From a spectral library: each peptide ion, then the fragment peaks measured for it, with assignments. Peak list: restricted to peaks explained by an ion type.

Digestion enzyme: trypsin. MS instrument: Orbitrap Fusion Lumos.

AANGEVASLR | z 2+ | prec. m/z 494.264
102.055   0.24 <immonium E>; 115.086   0.26 <a2>;
143.081   0.21 <b2>; 175.119   0.34 <y1>;
240.097   1.00 <b3-NH3>; 446.271   0.38 <y4>;
545.340   0.39 <y5>; 674.387   0.15 <y6>;
828.415   0.16 <y8-NH3>; 845.443   0.33 <y8>
Assignment confidence: 0.99

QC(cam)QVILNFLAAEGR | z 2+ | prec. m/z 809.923
101.071   0.09 <a1>; 175.118   0.05 <y1>;
228.133   0.05 <internal-QV>; 232.140   0.18 <y2>;
271.085   0.13 <b2-H2O>; 272.069   0.19 <b2-NH3>;
289.096   0.27 <b2>; 361.181   0.05 <y3>;
375.200   0.04 <internal-LNF>; 388.164   0.05 <internal-C(cam)QV>;
399.144   0.16 <b3-H2O>; 400.127   0.58 <b3-NH3>;
417.153   0.20 <b3>; 432.219   0.12 <y4>;
498.212   0.13 <b4-H2O>; 499.196   0.27 <b4-NH3>;
503.255   0.19 <y5>; 516.220   0.08 <b4>;
616.342   0.13 <y6>; 763.409   0.20 <y7>;
877.451   0.54 <y8>; 973.507   0.06 <y9-NH3>;
990.534   1.00 <y9>; 1103.619   0.92 <y10>;
1202.685   0.39 <y11>; 1313.712   0.05 <y12-NH3>;
1330.742   0.36 <y12>
Assignment confidence: 0.99

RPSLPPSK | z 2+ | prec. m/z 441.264
129.102   0.19 <y1-H2O>; 130.086   0.15 <y1-NH3>;
147.113   0.20 <y1>; 234.145   0.02 <y2>;
267.160   0.02 <b5-H2O^2+>; 282.143   0.02 <internal-PPS>;
313.185   0.02 <y3-H2O>; 331.197   0.08 <y3>;
341.191   0.05 <b3>; 410.236   0.05 <y4-H2O>;
426.281   0.20 <a4>; 428.250   0.16 <y4>;
437.252   0.03 <b4-NH3>; 454.276   1.00 <b4>;
551.327   0.21 <b5>; 707.413   0.09 <y7-H2O>;
717.402   0.06 <b7-H2O>; 725.417   0.03 <y7>;
735.414   0.13 <b7>; 881.519   0.61 <parent>
Assignment confidence: 0.99

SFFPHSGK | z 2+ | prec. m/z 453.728
110.071   0.11 <immonium H>; 120.081   0.45 <immonium F>;
129.102   0.05 <y1-H2O>; 147.112   0.03 <y1>;
207.112   1.00 <a2>; 214.616   0.03 <y4^2+>;
225.098   0.08 <internal-HS>; 235.110   0.20 <b2>;
263.142   0.06 <y5^2+>; 282.119   0.03 <internal-HSG>;
291.166   0.18 <y3>; 322.151   0.04 <internal-PHS>;
336.677   0.04 <y6^2+>; 354.177   0.06 <a3>;
382.187   0.04 <internal-FPH>; 410.215   0.08 <y7^2+>;
428.225   0.29 <y4>; 469.217   0.02 <internal-FPHS>;
507.265   0.09 <y5-H2O>; 525.277   0.44 <y5>;
654.336   0.04 <y6-H2O>; 672.343   0.20 <y6>
Assignment confidence: 0.99

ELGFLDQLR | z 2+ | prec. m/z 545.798
102.055   0.02 <a1>; 120.081   0.47 <immonium F>;
158.092   0.02 <y1-NH3>; 175.119   0.11 <y1>;
177.102   0.19 <internal-GF-CO>; 205.097   0.04 <internal-GF>;
215.139   0.55 <a2>; 225.123   0.18 <b2-H2O>;
243.133   0.07 <b2>; 244.093   0.02 <internal-DQ>;
271.176   0.02 <y2-NH3>; 282.144   0.02 <b3-H2O>;
288.203   0.05 <y2>; 300.154   0.05 <b3>;
318.180   0.02 <internal-LGF>; 357.173   0.03 <internal-LDQ>;
396.226   0.01 <y6^2+>; 398.249   0.02 <y3-H2O>;
399.237   0.02 <y3-NH3>; 416.261   0.26 <y3>;
429.213   0.06 <b4-H2O>; 514.258   0.03 <y4-NH3>;
531.287   0.57 <y4>; 627.346   0.03 <y5-NH3>;
644.371   0.83 <y5>; 791.440   0.17 <y6>;
831.429   0.03 <y7-NH3>; 848.460   1.00 <y7>;
961.541   0.02 <y8>
Assignment confidence: 0.99